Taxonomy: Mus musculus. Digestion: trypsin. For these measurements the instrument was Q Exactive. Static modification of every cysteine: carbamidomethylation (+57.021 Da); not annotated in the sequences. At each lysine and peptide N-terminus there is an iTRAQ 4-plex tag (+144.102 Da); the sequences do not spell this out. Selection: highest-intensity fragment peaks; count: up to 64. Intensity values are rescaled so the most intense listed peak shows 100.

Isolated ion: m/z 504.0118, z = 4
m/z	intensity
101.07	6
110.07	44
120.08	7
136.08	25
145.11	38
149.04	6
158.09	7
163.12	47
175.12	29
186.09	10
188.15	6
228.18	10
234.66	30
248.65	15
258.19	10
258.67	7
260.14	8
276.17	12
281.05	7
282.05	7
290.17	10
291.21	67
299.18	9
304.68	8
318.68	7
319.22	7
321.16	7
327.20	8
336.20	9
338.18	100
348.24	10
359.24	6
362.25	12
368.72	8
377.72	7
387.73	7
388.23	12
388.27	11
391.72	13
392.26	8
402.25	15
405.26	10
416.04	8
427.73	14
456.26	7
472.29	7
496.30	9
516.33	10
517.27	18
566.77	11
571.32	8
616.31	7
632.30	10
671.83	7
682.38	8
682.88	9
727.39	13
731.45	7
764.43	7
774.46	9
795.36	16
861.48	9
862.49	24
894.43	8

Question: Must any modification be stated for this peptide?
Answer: No modification to report.

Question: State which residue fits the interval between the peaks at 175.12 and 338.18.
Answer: The difference is 163.06, which corresponds to tyrosine (Y), residue mass 163.06.

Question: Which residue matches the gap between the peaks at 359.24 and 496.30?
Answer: A difference of 137.06 is observed; it matches histidine (H), residue mass 137.06.

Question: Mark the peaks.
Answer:
175.12 → y1 +R
338.18 → y2 +Y
427.73 → y5++ +EKD
566.77 → y7++ +YD
616.31 → y8++ +V
258.19 → b1 +I
359.24 → b2 +T
496.30 → b3 +H
248.65 → b3++
299.18 → b4++ +T
391.72 → b6++ +GQ
158.09 → y1-NH3
321.16 → y2-NH3
671.83 → y9-NH3++
290.17 → b4-H2O++
318.68 → b5-H2O++
517.27 → internal-DEK
632.30 → internal-DEKD
101.07 → imm. Q
110.07 → imm. H
136.08 → imm. Y
145.11 → tag ion

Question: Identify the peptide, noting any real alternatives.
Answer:
1. ITHTGQVYDEKDYR | very strong, 99%

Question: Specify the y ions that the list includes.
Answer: y1, y2, y5, y7 and y8.